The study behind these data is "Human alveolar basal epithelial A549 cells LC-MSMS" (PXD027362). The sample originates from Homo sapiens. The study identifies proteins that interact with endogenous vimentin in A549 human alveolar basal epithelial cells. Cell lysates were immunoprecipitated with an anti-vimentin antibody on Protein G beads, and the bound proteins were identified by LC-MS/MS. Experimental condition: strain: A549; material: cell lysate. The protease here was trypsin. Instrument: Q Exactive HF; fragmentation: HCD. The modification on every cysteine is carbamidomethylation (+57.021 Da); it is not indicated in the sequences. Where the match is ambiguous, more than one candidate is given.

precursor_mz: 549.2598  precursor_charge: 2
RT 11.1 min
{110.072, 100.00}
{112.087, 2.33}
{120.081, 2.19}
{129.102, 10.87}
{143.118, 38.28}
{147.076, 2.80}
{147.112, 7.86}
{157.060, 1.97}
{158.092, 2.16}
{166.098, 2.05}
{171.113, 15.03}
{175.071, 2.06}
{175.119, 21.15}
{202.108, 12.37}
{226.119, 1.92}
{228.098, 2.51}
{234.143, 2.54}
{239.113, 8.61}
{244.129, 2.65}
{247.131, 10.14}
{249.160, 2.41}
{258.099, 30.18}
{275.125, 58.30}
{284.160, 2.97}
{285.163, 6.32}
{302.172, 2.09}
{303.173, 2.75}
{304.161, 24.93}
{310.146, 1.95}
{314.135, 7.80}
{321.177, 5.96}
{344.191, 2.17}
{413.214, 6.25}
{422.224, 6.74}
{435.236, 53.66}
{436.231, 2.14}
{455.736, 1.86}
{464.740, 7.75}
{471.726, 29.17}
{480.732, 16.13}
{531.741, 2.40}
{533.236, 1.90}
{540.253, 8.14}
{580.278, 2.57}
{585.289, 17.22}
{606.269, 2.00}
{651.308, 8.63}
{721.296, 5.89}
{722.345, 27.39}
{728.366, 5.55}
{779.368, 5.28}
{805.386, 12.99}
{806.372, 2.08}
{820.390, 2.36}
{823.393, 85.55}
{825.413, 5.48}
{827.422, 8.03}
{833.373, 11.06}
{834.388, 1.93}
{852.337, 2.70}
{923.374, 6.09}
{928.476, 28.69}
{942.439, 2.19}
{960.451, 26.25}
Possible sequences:
1. HHTAAFEER, secure
Modified residues: none | Formula: C47H68N16O15 | Monoisotopic mass: 1096.5050 Da | Explained intensity: 57% | Cleavages seen: 7 of 8 | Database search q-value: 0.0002 | Source protein: Plectin (PLEC, Q15149) | Protein positions: 434-442 | Protein's organism: Homo sapiens
What each peak is: 110.072 -> immonium H, 112.087 -> immonium R-NH3, 120.081 -> immonium F, 158.092 -> y1-NH3, 175.119 -> y1, 226.119 -> int. TAA-H2O, 239.113 -> int. HT, 244.129 -> int. TAA, 247.131 -> a2, 275.125 -> b2, 304.161 -> y2, 471.726 -> y8-H2O(2+), 480.732 -> y8(2+), 540.253 -> precursor-H2O(2+), 580.278 -> y4, 651.308 -> y5, 722.345 -> y6, 805.386 -> y7-H2O, 806.372 -> y7-NH3, 823.393 -> y7, 942.439 -> y8-H2O, 960.451 -> y8